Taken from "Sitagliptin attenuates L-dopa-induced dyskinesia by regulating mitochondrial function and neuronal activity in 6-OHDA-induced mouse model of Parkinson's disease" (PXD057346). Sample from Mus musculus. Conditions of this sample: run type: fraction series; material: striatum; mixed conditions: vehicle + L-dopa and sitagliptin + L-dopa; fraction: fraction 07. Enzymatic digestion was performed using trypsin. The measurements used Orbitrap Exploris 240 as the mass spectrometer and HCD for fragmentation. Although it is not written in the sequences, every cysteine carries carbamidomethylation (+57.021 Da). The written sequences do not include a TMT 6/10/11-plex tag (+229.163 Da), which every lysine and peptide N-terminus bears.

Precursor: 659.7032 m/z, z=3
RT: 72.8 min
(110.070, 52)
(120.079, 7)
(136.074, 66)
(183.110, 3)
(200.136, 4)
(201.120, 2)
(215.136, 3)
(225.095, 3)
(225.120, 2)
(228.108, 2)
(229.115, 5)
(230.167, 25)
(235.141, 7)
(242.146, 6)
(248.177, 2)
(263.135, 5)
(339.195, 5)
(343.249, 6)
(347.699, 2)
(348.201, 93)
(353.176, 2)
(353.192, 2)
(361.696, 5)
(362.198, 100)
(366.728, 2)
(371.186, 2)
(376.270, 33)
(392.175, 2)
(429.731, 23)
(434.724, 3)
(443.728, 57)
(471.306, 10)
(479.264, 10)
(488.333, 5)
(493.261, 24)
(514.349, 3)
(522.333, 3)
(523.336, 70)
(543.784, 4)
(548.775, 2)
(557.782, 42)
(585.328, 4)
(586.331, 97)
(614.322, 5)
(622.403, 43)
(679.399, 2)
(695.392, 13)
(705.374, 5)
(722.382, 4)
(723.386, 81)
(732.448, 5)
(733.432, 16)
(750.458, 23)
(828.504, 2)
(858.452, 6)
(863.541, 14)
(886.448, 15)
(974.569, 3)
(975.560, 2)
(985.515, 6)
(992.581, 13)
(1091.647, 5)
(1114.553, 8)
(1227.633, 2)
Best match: LQDHYVELQVFK
Assignment confidence: near certain, 99%
Calculated mass: 1976.1137 Da
Share of listed intensity explained: 83%
Cleavages seen: 11 of 11
Protein: Cell surface glycoprotein MUC18 (Mcam, Q8R2Y2)
Residues: 125-136
Precursor neutral mass: 1976.088 Da
Peak assignments:
110.070 → immonium H
120.079 → immonium F
136.074 → immonium Y
201.120 → int(VE-CO)
229.115 → int(VE)
230.167 → cleaved tag
235.141 → int(YV-CO)
242.146 → int(LQ)
263.135 → int(YV)
343.249 → b1
353.176 → int(ELQ-H2O)
353.192 → b4-H2O++
362.198 → b4++
371.186 → int(ELQ)
376.270 → y1
392.175 → int(YVE)
434.724 → b5-H2O++
443.728 → b5++
471.306 → b2
493.261 → b6++
523.336 → y2
548.775 → b7-H2O++
557.782 → b7++
586.331 → b3
614.322 → b8++
622.403 → y3
695.392 → a4
705.374 → b4-H2O
723.386 → b4
732.448 → y4-H2O
733.432 → y4-NH3
750.458 → y4
858.452 → a5
863.541 → y5
886.448 → b5
974.569 → y6-H2O
975.560 → y6-NH3
985.515 → b6
992.581 → y6
1091.647 → y7
1114.553 → b7
1227.633 → b8